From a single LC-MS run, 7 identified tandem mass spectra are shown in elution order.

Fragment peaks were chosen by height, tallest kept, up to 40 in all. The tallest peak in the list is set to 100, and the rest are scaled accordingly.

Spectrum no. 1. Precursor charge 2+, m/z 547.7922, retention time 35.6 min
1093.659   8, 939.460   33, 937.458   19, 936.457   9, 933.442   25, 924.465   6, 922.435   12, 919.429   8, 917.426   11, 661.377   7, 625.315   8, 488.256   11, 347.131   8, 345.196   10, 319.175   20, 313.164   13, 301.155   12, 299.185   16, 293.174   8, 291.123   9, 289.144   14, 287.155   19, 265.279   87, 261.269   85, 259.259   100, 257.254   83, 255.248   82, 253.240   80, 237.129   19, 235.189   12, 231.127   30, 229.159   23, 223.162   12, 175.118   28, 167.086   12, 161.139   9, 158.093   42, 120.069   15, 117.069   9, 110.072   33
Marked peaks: y1 +R at 175.118, y3 +GS at 319.175, b3 +[+304.2071]-LEN at 661.377, y1-NH3 at 158.093
Assignment: [+304.2071]-LENDGSR
Match confidence: high, 90%
Precursor error: +0.9 ppm
Bonds covered: 3 of 6

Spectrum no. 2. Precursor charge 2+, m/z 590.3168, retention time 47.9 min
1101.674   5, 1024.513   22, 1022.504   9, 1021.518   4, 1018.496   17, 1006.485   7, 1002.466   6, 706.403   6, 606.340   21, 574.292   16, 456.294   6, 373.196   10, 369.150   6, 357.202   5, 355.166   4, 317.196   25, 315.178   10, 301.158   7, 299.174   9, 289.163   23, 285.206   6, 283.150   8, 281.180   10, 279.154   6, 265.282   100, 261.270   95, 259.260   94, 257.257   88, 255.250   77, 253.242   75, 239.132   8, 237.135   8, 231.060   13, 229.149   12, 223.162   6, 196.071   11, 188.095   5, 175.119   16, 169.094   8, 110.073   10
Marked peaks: y1 +R at 175.119, y2 +N at 289.163, y5 +VAD at 574.292, b3 +[+304.2071]-SVD at 606.340
Assignment: [+304.2071]-SVDVADNR
Match confidence: high, 90%
Precursor error: -2.2 ppm
Bonds covered: 3 of 7

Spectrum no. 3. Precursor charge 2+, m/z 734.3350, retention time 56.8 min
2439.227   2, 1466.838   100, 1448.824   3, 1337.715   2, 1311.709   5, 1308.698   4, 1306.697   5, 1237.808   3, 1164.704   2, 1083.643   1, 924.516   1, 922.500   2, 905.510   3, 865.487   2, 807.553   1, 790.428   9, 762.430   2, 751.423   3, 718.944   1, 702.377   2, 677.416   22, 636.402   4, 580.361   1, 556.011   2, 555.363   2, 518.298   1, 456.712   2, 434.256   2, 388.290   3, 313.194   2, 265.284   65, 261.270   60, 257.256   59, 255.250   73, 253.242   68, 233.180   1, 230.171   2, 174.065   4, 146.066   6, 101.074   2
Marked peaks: y3 +GQK[+304.2071] at 636.402, y4 +D at 751.423, y6 +GG at 865.487, y7 +G at 922.500, y5-H2O at 790.428, a1 at 146.066
Assignment: [+42.0106]-MDQEGGGDGQK[+304.2071]
Match confidence: high, 90%
Precursor error: -5.3 ppm
Bonds covered: 4 of 10

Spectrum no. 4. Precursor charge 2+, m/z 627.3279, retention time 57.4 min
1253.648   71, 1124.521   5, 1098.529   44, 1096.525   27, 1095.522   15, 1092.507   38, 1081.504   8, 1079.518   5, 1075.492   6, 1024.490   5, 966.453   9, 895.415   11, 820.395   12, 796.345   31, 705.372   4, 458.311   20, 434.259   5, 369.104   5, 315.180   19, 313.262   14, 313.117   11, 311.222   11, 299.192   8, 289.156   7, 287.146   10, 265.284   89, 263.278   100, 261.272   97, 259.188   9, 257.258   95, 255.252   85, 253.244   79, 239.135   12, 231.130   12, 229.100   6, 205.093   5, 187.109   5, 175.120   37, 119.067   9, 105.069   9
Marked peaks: y1 +R at 175.120, y4 +VAL at 458.311, y7 +SC[+57.0215]D at 820.395, b1 +[+304.2071]-E at 434.259, b4 +SC[+57.0215]D at 796.345, b5 +V at 895.415, b6 +A at 966.453, b7 +L at 1079.518, parent at 1253.648
Assignment: [+304.2071]-ESC[+57.0215]DVALR
Match confidence: high, 90%
Precursor error: +0.5 ppm
Bonds covered: 5 of 7

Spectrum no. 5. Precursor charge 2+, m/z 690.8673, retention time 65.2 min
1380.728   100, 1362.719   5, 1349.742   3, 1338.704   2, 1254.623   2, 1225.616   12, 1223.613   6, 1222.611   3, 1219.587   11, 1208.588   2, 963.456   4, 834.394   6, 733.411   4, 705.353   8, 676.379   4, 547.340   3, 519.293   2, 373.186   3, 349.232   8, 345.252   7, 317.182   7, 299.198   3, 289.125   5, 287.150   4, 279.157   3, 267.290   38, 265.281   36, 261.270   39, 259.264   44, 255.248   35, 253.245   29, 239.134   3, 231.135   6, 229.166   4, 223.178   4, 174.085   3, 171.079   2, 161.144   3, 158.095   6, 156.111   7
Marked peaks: y5 at 519.293, y7 +GE at 705.353, y8 +E at 834.394, y9 +E at 963.456, b2 +[+304.2071]-LE at 547.340, b3 +E at 676.379, b4 +G at 733.411, y1-NH3 at 158.095, parent at 1380.728
Assignment: [+304.2071]-LEEGESGSLR
Match confidence: high, 90%
Precursor error: -1.2 ppm
Bonds covered: 5 of 9

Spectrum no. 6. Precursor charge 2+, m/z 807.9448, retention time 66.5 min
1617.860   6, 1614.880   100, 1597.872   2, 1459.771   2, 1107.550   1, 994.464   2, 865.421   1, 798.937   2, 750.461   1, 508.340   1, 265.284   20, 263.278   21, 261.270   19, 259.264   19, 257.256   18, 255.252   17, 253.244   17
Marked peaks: y2 +GK[+304.2071] at 508.340, y4 +EI at 750.461, b6 at 865.421, b7 +E at 994.464, b8 +I at 1107.550, parent-H2O++ at 798.937, parent at 1614.880
Assignment: [+304.2071]-DTASGEEIGK[+304.2071]
Match confidence: high, 90%
Precursor error: -0.4 ppm
Bonds covered: 3 of 9

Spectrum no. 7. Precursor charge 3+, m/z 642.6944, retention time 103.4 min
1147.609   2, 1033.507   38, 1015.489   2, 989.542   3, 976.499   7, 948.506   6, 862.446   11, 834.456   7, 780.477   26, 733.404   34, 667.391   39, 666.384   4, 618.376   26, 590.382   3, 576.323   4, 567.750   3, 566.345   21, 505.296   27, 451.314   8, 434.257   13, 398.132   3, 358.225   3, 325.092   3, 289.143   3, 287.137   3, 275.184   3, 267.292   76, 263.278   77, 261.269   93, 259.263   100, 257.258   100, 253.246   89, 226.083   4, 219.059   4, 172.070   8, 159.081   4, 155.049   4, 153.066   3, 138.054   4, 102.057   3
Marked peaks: y1 +K[+304.2071] at 451.314, y2 +D at 566.345, y3 +T at 667.391, y4 +I at 780.477, b1 +[+304.2071]-E at 434.257, b2 +A at 505.296, b3 +L at 618.376, b4 +D at 733.404, b5 +E at 862.446, b6 +N at 976.499, b7 +G at 1033.507, b7-H2O at 1015.489, a3 at 590.382, a5 at 834.456
Assignment: [+304.2071]-EALDENGIITDK[+304.2071]
Match confidence: very high, 99%
Precursor error: +0.6 ppm
Bonds covered: 11 of 11

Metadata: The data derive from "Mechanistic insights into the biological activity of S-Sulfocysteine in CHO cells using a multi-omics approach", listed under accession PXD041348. The sample was prepared from Cricetulus griseus. Experimental condition: run type: fraction series; strain: CHO-K1 GS; material: cells; extract: tryptic peptides, high pH reversed-phase fraction; fraction: fraction 1. Proteins were subjected to digestion with trypsin. Instrument used: timsTOF Pro.